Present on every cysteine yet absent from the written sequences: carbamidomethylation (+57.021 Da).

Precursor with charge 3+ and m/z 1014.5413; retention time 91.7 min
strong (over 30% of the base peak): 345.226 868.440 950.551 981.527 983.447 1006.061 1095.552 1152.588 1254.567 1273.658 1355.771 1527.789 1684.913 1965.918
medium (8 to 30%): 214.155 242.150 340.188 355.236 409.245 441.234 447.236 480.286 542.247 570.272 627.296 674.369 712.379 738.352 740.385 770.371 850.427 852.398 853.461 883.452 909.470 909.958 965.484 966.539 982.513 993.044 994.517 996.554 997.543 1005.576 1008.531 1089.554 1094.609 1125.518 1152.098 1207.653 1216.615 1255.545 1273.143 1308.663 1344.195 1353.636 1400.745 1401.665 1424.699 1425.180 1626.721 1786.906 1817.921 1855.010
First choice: QLLAALEISDAVGPVFLGHRDELEGTYK
Confidence: probable, 90%
Other possibilities: none
Molecular formula: C137H217N35O43
Theoretical neutral mass: 3040.5870 Da
Precursor mass error: +5.0 ppm
Cleavages seen: 10 of 27
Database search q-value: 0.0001
Source protein: Dynamin-binding protein (DNMBP, Q6XZF7)
Residues: 840-867
Species: Homo sapiens
Identified fragments:
  1095.55 y20 2+
  909.47 y16 2+
  242.15 b2
  1308.66 y24 2+
  1216.62 y22 2+
  994.52 y18 2+
  1152.10 y21 2+
  214.16 a2
  1207.65 b12-NH3
  1344.20 y25 2+
  1273.14 y23 2+
  480.29 b5-NH3
  409.25 b4-NH3
  1400.75 y26 2+
  1817.92 y16
  1008.53 prec-H2O 3+
  966.54 b19 2+
  355.24 b3

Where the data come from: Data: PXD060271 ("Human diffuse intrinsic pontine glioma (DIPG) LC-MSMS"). Sample source (organism): Homo sapiens. Experimental condition: material: cells; extract: anti-Flag immunoprecipitation. Protease: trypsin. Run on Q Exactive HF, fragmented with HCD.